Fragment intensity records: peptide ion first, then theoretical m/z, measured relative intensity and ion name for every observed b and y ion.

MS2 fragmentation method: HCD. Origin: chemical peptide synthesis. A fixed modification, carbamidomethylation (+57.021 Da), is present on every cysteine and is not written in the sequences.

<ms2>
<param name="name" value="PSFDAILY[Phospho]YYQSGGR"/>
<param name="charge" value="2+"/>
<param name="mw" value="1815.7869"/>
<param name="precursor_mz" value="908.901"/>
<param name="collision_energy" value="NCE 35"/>
<mz>175.119 185.092 289.162 332.160 376.194 447.187 504.252 518.225 631.309 650.292 667.316 830.379 1073.409 1186.493 1299.577 1370.614 1485.641</mz>
<abundance>150 250 110 40 150 540 100 420 100 20 180 80 690 1000 240 190 90</abundance>
<assignment>"y1" "b2" "y3" "b3" "y4" "b4" "y5" "b5" "b6" "y10(2+)" "y6" "y7" "y8" "y9" "y10" "y11" "y12"</assignment>
</ms2>

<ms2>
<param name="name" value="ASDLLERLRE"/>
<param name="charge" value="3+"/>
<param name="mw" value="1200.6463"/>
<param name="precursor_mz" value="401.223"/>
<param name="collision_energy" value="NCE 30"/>
<mz>159.076 274.103 287.177 351.698 408.240 417.246 464.782 522.296 565.812 573.347</mz>
<abundance>100 10 70 30 130 20 540 680 1000 30</abundance>
<assignment>"b2" "b3" "y4(2+)" "y5(2+)" "y6(2+)" "y3" "y7(2+)" "y8(2+)" "y9(2+)" "y4"</assignment>
</ms2>

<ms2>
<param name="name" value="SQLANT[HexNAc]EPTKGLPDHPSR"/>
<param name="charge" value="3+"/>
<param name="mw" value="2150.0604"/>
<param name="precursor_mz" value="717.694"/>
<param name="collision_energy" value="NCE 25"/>
<mz>216.098 329.182 354.675 400.219 496.263 602.825 708.342 819.410 876.432 911.950 968.492</mz>
<abundance>1000 430 90 70 270 120 320 100 270 720 780</abundance>
<assignment>"b2" "b3" "y6(2+)" "b4" "y4" "y11(2+)" "y6" "y13(2+)" "y14(2+)" "y15(2+)" "y16(2+)"</assignment>
</ms2>

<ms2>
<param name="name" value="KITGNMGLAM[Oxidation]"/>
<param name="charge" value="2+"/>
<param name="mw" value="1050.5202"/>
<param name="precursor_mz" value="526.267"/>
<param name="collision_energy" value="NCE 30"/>
<mz>166.053 237.090 242.186 343.234 350.174 351.684 407.196 408.226 514.298 538.236 645.339 702.360 810.348 815.444 886.482</mz>
<abundance>1000 740 40 40 40 40 50 10 20 30 40 80 20 190 180</abundance>
<assignment>"y1" "y2" "b2" "b3" "y3" "b7(2+)" "y4" "b8(2+)" "b5" "y5" "b6" "b7" "y8" "b8" "b9"</assignment>
</ms2>

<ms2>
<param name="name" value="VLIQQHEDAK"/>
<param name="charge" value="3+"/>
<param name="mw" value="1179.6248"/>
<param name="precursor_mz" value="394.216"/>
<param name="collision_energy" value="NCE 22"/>
<mz>147.113 213.160 218.150 333.177 428.201 462.219 484.743 541.285 599.278 727.337 855.396</mz>
<abundance>20 150 80 20 90 20 1000 460 40 60 40</abundance>
<assignment>"y1" "b2" "y2" "y3" "y7(2+)" "y4" "y8(2+)" "y9(2+)" "y5" "y6" "y7"</assignment>
</ms2>

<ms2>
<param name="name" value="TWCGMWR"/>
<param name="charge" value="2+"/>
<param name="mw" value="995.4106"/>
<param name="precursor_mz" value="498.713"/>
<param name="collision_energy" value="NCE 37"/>
<mz>175.119 288.134 361.198 492.239 549.260 709.291 895.370</mz>
<abundance>340 140 50 50 340 1000 50</abundance>
<assignment>"y1" "b2" "y2" "y3" "y4" "y5" "y6"</assignment>
</ms2>

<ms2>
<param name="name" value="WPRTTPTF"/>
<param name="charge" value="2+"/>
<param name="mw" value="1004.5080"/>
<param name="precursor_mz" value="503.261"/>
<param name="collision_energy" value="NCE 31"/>
<mz>166.086 267.134 284.139 321.672 364.187 370.198 420.722 440.240 541.288 642.336 722.383 819.436 840.436</mz>
<abundance>860 120 40 60 280 120 50 50 30 770 70 1000 520</abundance>
<assignment>"y1" "y2" "b2" "b5(2+)" "y3" "b6(2+)" "b7(2+)" "b3" "b4" "b5" "y6" "y7" "b7"</assignment>
</ms2>

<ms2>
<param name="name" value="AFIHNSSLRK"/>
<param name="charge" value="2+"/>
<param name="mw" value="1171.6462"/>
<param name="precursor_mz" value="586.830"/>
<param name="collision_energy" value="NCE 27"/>
<mz>147.113 219.113 303.214 332.197 416.298 421.236 469.256 477.778 503.330 513.778 551.312 583.299 590.362 670.331 704.405 841.464 954.548 1026.548</mz>
<abundance>20 360 30 70 30 1000 270 790 50 200 170 140 220 40 630 580 110 20</abundance>
<assignment>"y1" "b2" "y2" "b3" "y3" "y7(2+)" "b4" "y8(2+)" "y4" "b9(2+)" "y9(2+)" "b5" "y5" "b6" "y6" "y7" "y8" "b9"</assignment>
</ms2>

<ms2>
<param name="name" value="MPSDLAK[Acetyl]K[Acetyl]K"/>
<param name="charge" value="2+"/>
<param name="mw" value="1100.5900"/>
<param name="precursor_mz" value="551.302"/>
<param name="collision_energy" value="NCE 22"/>
<mz>147.113 229.101 316.133 317.218 431.159 437.256 485.782 487.324 544.244 558.361 671.445 786.472 873.504 955.492 970.557</mz>
<abundance>90 120 30 80 40 80 1000 90 70 210 120 110 360 30 340</abundance>
<assignment>"y1" "b2" "b3" "y2" "b4" "y7(2+)" "y8(2+)" "y3" "b5" "y4" "y5" "y6" "y7" "b8" "y8"</assignment>
</ms2>

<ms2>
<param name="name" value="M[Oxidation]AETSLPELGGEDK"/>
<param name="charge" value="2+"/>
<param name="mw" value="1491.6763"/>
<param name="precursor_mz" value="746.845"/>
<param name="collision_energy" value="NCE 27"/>
<mz>219.080 262.140 348.122 422.706 448.204 449.170 505.225 536.202 618.309 649.286 746.339 747.352 844.405 957.489 1044.521 1145.568 1274.611 1345.648</mz>
<abundance>350 30 270 10 30 110 130 50 80 80 30 100 1000 170 260 380 190 40</abundance>
<assignment>"b2" "y2" "b3" "y8(2+)" "y4" "b4" "y5" "b5" "y6" "b6" "b7" "y7" "y8" "y9" "y10" "y11" "y12" "y13"</assignment>
</ms2>

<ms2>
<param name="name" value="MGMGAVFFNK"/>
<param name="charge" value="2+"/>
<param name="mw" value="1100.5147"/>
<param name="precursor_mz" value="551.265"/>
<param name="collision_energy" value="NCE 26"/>
<mz>147.113 189.069 261.156 320.110 408.224 448.168 457.234 547.237 555.293 654.361 725.398 782.420 913.460 970.482</mz>
<abundance>210 440 180 90 240 60 170 60 380 420 240 1000 480 930</abundance>
<assignment>"y1" "b2" "y2" "b3" "y3" "b5" "y8(2+)" "b6" "y4" "y5" "y6" "y7" "y8" "y9"</assignment>
</ms2>

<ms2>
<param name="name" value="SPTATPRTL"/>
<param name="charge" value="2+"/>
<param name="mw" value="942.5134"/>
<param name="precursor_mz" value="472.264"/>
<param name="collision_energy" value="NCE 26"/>
<mz>132.102 185.092 243.655 286.140 294.179 357.177 380.222 389.251 406.717 428.748 458.225 486.303 587.351 658.388 759.436 856.489</mz>
<abundance>10 450 10 160 50 140 50 20 30 940 130 770 790 770 1000 40</abundance>
<assignment>"y1" "b2" "y4(2+)" "b3" "y5(2+)" "b4" "y7(2+)" "y3" "b8(2+)" "y8(2+)" "b5" "y4" "y5" "y6" "y7" "y8"</assignment>
</ms2>